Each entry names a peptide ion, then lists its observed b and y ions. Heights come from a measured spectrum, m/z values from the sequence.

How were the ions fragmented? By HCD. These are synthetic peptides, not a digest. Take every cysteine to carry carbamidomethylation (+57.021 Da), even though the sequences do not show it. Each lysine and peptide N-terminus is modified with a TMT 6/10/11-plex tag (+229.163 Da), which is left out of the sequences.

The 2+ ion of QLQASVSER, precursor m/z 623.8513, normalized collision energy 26
175.119	100	y1
304.162	4	y2
358.229	58	b1
391.194	8	y3
471.313	29	b2
490.262	3	y4
577.294	10	y5
599.371	24	b3
648.331	18	y6
670.409	21	b4
757.441	18	b5
776.390	27	y7
856.509	33	b6
889.474	58	y8
943.541	15	b7
1072.584	72	b8

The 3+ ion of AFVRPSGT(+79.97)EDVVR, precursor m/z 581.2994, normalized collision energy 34
175.119	97	y1
274.187	12	y2
301.207	12	b1
352.226	81	b4++
373.256	100	y3
444.269	6	b6++
448.276	38	b2
472.779	11	b7++
488.283	21	y4
520.226	3	y9++
547.344	27	b3
563.286	3	b8++
617.325	36	y5
685.321	35	b10++
703.445	3	b4
734.855	16	b11++
784.390	7	b12++

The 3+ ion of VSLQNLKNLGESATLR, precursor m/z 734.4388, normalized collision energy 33
175.119	96	y1
288.203	9	y2
329.239	75	b1
416.271	29	b2
460.288	9	y4
529.355	27	b3
547.320	65	y5
621.403	95	b7++
657.413	24	b4
659.388	33	y10++
678.424	100	b8++
715.930	20	y11++
733.384	62	y7
763.477	24	b10++
771.456	35	b5
772.952	27	y12++
827.998	89	b11++
836.981	29	y13++
846.468	25	y8
871.514	18	b12++
884.540	11	b6
893.523	27	y14++
907.033	29	b13++
937.039	98	y15++
957.557	45	b14++
960.511	33	y9
1014.099	49	b15++

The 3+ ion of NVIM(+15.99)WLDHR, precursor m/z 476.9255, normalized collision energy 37
156.593	4	y2++
175.119	31	y1
270.648	2	y4++
312.178	100	y2
344.213	46	b1
427.205	16	y3
443.282	99	b2
540.289	19	y4
556.366	44	b3
703.401	18	b4
726.368	21	y5
873.404	3	y6

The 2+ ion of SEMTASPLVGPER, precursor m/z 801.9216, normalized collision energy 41
175.119	100	y1
304.162	3	y2
317.202	48	b1
401.214	18	y3
446.245	92	b2
458.236	45	y4
557.304	18	y5
577.285	54	b3
670.388	5	y6
678.333	66	b4
749.370	68	b5
767.441	34	y7
836.402	93	b6
854.473	20	y8
925.510	23	y9
933.455	7	b7
1026.558	20	y10
1046.539	25	b8
1145.607	6	b9
1157.598	24	y11
1202.629	3	b10
1286.641	12	y12